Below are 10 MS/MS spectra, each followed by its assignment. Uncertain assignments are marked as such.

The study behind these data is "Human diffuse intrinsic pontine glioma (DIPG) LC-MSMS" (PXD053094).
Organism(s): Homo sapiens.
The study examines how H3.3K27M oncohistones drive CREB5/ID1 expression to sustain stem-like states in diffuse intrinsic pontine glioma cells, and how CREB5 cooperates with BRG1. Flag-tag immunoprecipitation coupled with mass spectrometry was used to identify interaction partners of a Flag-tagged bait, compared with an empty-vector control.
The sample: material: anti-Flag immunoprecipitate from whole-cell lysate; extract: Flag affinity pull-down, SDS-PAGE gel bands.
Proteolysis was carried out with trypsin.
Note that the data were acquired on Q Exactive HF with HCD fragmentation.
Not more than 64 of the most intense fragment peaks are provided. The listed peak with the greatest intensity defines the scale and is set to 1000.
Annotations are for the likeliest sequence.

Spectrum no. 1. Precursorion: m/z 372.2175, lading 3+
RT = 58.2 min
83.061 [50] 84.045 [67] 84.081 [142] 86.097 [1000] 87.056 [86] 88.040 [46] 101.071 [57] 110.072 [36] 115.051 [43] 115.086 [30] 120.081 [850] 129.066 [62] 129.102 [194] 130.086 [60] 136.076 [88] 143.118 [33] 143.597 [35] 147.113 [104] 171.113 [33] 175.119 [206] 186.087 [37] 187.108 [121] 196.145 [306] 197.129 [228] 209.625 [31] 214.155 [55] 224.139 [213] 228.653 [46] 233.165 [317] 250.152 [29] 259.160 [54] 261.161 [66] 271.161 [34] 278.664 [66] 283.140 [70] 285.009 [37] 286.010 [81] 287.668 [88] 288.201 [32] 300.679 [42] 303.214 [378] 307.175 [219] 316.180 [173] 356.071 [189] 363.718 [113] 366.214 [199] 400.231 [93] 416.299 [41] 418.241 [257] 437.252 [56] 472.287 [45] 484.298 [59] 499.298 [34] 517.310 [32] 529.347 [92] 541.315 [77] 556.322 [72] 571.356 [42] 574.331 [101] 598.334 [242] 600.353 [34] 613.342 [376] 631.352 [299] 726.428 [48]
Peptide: no confident match

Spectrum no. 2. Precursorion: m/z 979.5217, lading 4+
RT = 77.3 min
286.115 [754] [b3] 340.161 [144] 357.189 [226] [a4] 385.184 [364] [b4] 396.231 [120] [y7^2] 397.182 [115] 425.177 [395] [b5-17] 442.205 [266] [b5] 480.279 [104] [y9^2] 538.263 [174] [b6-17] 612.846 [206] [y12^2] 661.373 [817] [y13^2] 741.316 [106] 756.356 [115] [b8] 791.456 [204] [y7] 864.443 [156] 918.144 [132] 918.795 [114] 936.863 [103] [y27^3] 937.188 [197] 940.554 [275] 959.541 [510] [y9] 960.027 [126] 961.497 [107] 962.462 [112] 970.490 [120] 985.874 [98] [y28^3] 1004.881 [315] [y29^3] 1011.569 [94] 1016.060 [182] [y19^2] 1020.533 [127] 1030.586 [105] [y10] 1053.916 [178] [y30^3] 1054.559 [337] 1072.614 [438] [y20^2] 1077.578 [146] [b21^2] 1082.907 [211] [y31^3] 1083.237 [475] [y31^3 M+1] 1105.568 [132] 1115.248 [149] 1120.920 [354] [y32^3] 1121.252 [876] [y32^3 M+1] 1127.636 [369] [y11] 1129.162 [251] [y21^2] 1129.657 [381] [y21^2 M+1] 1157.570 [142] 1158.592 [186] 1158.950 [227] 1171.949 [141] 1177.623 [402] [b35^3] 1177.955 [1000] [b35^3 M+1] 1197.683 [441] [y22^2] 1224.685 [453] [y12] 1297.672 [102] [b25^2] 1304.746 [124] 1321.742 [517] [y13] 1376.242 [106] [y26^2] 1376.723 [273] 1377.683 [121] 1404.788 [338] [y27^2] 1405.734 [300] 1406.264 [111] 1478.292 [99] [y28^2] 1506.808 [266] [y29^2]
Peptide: [Carbamidomethyl]-GGNVGINSFGFGGSNVHIILRPNTQPPPAPAPHATLPR [70%]

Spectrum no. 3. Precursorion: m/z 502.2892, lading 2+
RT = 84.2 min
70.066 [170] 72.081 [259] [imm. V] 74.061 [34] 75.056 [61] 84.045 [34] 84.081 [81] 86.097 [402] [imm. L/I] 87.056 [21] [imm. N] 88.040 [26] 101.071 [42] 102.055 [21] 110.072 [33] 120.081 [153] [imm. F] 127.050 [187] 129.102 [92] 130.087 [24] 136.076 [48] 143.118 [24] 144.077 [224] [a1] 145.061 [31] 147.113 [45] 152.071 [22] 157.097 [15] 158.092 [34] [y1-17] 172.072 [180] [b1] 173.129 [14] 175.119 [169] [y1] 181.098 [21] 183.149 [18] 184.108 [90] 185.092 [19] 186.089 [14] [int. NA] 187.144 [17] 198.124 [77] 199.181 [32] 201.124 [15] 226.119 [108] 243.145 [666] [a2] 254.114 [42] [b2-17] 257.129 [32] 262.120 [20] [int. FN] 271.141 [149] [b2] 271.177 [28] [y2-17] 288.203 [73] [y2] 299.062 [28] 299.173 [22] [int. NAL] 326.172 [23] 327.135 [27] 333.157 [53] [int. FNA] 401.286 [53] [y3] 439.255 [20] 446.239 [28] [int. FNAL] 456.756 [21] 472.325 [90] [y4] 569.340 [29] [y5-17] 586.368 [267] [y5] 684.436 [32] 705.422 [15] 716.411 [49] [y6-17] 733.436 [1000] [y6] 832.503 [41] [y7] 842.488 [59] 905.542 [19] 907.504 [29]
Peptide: [Carbamidomethyl]-NVFNALIR [85%]

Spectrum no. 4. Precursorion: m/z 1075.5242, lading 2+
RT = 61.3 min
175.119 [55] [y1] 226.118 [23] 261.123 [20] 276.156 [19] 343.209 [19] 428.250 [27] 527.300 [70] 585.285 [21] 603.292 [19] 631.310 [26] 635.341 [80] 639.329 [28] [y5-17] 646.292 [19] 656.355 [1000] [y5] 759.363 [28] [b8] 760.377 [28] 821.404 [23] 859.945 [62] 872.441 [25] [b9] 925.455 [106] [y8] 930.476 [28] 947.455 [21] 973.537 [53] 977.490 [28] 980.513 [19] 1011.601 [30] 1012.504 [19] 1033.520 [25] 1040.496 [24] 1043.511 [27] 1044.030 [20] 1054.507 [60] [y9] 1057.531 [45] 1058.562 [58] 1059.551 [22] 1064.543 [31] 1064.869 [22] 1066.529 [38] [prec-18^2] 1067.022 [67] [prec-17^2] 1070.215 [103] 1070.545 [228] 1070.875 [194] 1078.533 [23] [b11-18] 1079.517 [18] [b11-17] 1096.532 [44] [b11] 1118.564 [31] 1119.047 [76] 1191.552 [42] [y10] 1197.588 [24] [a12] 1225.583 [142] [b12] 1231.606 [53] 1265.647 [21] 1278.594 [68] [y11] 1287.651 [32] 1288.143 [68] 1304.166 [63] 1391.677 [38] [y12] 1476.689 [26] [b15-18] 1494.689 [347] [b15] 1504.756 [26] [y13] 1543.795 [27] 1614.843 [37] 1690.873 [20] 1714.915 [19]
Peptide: SSGQSAQLLSHEPGDPPC[Propionamide]LR [35%]

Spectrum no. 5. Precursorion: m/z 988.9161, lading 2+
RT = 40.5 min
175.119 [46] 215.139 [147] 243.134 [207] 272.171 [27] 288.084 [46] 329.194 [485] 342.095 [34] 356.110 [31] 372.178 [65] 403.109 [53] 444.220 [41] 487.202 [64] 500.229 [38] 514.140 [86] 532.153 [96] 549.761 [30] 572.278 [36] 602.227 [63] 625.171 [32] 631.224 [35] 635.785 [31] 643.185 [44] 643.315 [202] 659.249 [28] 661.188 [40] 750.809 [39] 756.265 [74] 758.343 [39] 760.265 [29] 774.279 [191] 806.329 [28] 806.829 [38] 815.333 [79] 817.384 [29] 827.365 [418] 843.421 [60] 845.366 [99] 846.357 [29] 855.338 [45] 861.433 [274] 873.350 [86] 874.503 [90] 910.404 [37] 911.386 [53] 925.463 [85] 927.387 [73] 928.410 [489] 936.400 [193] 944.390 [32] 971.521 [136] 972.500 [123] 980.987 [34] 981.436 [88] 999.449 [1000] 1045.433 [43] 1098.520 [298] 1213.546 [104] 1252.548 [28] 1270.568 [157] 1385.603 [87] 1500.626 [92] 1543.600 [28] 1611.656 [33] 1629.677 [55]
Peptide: no reliable match

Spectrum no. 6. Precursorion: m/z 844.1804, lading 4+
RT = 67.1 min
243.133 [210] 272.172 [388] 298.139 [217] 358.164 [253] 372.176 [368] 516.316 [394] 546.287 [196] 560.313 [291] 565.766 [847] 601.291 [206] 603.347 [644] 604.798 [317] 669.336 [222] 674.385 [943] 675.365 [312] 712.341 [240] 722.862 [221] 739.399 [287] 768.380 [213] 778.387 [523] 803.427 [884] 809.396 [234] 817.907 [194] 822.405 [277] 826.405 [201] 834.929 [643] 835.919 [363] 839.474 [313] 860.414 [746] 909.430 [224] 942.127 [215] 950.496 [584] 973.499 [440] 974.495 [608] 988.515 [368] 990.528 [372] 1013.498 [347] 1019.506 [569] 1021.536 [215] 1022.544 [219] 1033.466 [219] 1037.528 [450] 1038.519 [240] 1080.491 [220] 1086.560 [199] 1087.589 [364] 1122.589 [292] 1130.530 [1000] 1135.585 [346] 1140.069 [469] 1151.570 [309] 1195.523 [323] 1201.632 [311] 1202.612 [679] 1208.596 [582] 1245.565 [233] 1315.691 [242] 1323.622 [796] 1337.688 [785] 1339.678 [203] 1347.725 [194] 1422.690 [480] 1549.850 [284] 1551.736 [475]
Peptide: unknown

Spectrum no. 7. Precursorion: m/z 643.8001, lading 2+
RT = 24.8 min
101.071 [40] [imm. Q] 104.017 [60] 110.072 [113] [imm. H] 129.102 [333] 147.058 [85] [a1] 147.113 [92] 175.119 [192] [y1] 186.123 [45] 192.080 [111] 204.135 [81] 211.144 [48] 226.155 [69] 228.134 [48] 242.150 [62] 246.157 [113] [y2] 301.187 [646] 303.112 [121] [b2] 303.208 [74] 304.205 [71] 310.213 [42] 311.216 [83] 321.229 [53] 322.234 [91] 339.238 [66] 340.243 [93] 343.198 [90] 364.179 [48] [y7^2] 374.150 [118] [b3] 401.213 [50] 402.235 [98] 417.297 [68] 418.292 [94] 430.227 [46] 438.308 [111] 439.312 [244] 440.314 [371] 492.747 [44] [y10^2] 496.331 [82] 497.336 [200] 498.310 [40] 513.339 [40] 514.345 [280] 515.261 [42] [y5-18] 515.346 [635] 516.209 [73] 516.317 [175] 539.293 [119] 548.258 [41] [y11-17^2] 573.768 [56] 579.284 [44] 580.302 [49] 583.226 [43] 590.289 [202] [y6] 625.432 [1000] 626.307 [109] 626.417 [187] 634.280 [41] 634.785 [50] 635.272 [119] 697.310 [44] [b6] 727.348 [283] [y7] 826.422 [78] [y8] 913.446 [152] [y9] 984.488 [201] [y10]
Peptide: C[Propionamide]QASVHGASEAR [70%]

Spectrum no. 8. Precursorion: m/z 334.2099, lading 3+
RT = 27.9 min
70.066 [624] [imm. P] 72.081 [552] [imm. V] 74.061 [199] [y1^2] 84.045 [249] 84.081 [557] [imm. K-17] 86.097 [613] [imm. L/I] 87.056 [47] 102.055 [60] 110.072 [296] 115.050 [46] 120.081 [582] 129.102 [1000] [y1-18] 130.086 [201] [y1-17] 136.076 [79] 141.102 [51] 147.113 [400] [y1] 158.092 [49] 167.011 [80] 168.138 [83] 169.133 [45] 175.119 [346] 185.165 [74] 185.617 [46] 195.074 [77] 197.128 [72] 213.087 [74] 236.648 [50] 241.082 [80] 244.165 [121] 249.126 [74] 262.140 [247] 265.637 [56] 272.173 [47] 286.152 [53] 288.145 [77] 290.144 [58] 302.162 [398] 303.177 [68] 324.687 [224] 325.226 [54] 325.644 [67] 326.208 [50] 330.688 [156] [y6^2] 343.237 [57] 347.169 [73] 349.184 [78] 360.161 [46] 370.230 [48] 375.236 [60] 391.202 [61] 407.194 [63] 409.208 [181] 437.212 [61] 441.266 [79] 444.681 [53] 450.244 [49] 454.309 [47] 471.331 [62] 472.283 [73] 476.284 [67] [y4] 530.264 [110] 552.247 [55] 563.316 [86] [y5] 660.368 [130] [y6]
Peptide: VKLPSGSK[Carbamidomethyl]K [60%]

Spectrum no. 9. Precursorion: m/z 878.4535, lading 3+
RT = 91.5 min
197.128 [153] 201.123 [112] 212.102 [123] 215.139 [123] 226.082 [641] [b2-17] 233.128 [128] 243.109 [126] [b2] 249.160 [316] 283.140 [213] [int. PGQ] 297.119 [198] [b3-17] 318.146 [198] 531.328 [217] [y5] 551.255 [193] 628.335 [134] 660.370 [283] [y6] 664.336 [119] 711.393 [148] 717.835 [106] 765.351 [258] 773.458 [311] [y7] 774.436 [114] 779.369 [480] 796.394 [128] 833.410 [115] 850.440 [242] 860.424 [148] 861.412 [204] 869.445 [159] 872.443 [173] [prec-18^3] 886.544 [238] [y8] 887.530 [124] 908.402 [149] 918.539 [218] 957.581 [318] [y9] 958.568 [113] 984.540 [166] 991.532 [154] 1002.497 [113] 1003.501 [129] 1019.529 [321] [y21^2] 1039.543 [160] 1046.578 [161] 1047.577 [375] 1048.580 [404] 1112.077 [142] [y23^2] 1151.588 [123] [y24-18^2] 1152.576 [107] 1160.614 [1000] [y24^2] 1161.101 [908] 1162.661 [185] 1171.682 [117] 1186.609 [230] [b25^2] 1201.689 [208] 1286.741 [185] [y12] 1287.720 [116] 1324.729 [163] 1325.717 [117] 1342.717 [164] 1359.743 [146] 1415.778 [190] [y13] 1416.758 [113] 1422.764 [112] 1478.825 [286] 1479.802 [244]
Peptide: [Carbamidomethyl]-QGAPGQGGGGGLSHEDTLALLEGLVSR [65%]

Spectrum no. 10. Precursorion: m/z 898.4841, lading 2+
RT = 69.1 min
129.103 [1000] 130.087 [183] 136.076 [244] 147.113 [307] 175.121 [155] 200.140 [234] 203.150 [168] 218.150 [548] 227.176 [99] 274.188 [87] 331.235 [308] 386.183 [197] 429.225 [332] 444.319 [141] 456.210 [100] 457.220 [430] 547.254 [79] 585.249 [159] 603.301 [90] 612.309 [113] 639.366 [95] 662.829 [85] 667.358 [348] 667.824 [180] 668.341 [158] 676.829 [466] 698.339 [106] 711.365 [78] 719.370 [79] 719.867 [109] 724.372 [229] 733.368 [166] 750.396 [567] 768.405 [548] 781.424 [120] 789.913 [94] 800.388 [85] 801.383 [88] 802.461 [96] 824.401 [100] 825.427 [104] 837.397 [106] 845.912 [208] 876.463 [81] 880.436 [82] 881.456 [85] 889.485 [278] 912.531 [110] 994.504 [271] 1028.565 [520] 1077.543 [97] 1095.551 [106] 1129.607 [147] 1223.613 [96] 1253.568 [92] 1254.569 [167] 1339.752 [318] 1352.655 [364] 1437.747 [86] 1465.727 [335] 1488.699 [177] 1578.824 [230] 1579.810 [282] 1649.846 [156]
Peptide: unknown